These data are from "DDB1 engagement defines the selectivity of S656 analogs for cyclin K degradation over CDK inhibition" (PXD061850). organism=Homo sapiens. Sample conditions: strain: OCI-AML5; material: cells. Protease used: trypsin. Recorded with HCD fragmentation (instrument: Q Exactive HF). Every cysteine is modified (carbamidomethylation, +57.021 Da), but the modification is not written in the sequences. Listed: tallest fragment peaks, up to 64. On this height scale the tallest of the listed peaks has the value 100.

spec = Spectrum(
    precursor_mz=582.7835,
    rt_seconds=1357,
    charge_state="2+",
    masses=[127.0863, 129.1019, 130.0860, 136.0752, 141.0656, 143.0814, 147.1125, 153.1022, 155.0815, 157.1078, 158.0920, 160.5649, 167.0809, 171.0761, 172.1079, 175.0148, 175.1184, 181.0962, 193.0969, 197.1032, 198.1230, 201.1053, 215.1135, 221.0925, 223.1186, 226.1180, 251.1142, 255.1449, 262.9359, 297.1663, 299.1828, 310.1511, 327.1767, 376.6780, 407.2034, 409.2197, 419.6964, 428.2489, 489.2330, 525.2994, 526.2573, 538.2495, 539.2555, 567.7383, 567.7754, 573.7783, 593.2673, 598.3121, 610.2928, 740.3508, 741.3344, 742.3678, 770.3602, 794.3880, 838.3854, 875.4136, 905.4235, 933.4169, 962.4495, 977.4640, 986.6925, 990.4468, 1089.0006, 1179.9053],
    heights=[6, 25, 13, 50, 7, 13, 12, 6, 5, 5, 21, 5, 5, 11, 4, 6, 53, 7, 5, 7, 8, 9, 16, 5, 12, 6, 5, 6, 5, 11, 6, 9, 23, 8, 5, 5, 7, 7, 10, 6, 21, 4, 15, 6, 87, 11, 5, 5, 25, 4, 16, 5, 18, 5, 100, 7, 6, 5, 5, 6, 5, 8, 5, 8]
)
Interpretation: [+26.0157]-SGRPMASGYGR - high, 90%
Modified residues: an acetaldehyde adduct on the N-terminus; Monoisotopic mass: 1163.5506 Da; Error: +1.6 ppm; Matched intensity: 60%; Bonds covered: 9 of 10; Protein: A-kinase anchor protein 8-like (AKAP8L, Q9ULX6); Residues: 189-199; Order taken from the database: S7-G8
Ion assignments: 136.0752 -> imm. Y, 143.0814 -> a2, 157.1078 -> y1-H2O, 158.0920 -> y1-NH3, 171.0761 -> b2, 175.1184 -> y1, 193.0969 -> int. GY-CO, 215.1135 -> y2-NH3, 221.0925 -> int. GY, 299.1828 -> a3, 310.1511 -> b3-NH3, 327.1767 -> b3, 376.6780 -> b8-H2O²⁺, 407.2034 -> b4-NH3, 419.6964 -> y8²⁺, 489.2330 -> y9-NH3²⁺, 526.2573 -> y10²⁺, 539.2555 -> y5, 573.7783 -> p-H2O²⁺, 593.2673 -> y6-NH3, 610.2928 -> y6, 741.3344 -> y7, 742.3678 -> a8, 770.3602 -> b8, 838.3854 -> y8, 905.4235 -> a9, 933.4169 -> b9, 962.4495 -> a10, 977.4640 -> y9-NH3, 990.4468 -> b10